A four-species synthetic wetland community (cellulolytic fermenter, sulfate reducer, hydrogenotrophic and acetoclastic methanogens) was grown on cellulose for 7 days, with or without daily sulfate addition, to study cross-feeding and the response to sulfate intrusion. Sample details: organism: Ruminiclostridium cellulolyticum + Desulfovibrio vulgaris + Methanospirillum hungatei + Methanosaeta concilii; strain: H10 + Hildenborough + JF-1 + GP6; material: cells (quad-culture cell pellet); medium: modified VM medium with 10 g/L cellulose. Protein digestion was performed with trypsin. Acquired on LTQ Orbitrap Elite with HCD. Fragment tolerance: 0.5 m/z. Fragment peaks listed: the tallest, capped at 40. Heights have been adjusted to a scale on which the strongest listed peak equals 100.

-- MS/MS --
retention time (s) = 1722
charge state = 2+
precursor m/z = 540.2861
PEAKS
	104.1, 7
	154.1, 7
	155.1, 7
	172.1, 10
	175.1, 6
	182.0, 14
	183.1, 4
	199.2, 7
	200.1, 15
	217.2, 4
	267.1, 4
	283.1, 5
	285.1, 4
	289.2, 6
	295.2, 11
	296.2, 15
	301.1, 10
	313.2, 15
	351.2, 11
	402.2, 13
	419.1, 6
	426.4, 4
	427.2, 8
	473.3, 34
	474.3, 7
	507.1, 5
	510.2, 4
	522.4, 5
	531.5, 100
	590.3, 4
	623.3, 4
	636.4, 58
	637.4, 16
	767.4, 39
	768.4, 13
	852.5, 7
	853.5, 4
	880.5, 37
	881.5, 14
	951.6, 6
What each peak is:
104.1	imm. M
172.1	a2
175.1	y1
182.0	b2-18
200.1	b2
285.1	a3
289.2	y2
295.2	b3-18
296.2	b3-17
313.2	b3
402.2	y3
426.4	b4-18
427.2	b4-17
473.3	y4
474.3	y4 iso1
531.5	p-18(2+)
590.3	b5-17
636.4	y5
637.4	y5 iso1
767.4	y6
768.4	y6 iso1
880.5	y7
881.5	y7 iso1
951.6	y8
Leading candidate: QALMYALNR, probability 0.99
Modifications: none
Calculated mass: 1078.5593 Da
Precursor error: -1.6 ppm
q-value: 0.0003
Source protein: Extracellular solute-binding protein family 5 (Ccel_1768, B8I2X6)
Protein positions: 348-356
Protein's organism: Ruminiclostridium cellulolyticum
Precursor neutral mass: 1078.558 Da